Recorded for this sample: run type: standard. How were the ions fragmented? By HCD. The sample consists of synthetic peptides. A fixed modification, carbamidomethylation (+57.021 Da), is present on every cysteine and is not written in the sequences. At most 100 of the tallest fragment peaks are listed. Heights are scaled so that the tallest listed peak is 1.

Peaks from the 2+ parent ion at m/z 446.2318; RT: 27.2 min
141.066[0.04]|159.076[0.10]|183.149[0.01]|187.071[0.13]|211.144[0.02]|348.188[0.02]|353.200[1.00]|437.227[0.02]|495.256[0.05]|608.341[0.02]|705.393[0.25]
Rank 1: GEPLFSNK (near certain)
Mass error: -0.8 ppm | Residues the ladder does not order: G1-E2, S6-K8
Ion assignments: y3 (348.19), y4 (495.26), y5 (608.34), y6 (705.39), y6²⁺ (353.20), b2 (187.07), a2 (159.08), precursor-H2O²⁺ (437.23), int. PL-CO (183.15), int. PL (211.14)